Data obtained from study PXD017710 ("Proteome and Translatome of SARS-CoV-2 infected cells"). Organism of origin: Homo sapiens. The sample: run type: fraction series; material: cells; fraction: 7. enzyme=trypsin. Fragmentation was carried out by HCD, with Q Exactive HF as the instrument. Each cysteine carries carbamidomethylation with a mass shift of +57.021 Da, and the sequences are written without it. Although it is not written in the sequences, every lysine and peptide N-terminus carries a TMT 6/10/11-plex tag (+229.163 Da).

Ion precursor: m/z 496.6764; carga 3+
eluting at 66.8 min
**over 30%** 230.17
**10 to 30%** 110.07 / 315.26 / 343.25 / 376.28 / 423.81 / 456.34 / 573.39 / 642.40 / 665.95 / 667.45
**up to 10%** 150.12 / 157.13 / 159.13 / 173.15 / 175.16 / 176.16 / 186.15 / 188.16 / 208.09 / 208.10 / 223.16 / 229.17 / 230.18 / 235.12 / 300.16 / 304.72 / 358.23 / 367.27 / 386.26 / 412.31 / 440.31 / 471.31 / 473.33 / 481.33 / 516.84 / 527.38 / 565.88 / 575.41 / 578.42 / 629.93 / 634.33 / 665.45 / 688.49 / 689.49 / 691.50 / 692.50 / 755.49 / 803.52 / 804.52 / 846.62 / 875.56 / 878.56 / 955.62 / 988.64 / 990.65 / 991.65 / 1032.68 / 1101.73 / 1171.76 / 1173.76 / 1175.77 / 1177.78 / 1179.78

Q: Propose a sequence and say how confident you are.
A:
1. IIADIKK, probability 0.85
2. LLADLKK, probability 0.15

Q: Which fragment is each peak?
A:
cleaved tag	230.17
y1	376.28
b4	642.40
y3 2+	423.81
b1	343.25
a1	315.26
y6 2+	573.39
b2	456.34
y5 2+	516.84
b3	527.38
b5	755.49
y4 2+	481.33
y2 2+	367.27
y5	1032.68
int(IAD)	300.16
y3	846.62

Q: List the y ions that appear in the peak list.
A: y1, y2, y3, y4, y5 and y6.

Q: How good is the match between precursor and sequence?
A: Error +1.2 ppm vs. calculated m/z 496.6758.

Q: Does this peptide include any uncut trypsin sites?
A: The sequence shows 1: after K6.

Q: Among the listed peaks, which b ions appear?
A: b1, b2, b3, b4 and b5.